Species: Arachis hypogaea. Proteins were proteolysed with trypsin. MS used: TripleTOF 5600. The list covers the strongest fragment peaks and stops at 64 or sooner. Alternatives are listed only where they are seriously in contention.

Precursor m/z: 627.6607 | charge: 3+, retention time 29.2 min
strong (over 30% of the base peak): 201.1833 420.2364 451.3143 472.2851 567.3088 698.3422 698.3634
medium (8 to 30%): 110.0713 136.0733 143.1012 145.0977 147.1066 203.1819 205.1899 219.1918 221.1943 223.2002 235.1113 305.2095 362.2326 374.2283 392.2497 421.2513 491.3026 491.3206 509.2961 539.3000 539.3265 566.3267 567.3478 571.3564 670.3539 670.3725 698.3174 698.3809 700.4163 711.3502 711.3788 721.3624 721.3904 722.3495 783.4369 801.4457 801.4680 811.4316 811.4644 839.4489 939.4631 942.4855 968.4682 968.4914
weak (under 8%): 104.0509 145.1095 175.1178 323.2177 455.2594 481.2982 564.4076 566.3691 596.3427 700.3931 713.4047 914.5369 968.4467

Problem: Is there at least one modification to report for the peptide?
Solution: Affirmative: an iTRAQ 8-plex tag on the N-terminus and an iTRAQ 8-plex tag on K11.

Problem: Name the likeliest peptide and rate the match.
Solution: {"[iTRAQ8plex]-DFMIQGGDFDK[iTRAQ8plex]": "99%"}

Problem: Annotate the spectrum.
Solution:
- 104.05: Imm-M
- 305.21: intact tag
- 392.25: a1
- 420.24: b1
- 451.31: y1
- 539.30: a2
- 567.31: b2
- 670.35: a3
- 698.34: b3
- 713.40: y3
- 722.35: y10-H2O++
- 783.44: a4
- 811.43: b4
- 942.49: y6

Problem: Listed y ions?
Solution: y1, y3 and y6.

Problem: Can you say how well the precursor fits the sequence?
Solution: Expected m/z 627.6606; deviation +0.2 ppm.

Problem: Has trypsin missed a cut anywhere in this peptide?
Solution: Zero missed sites.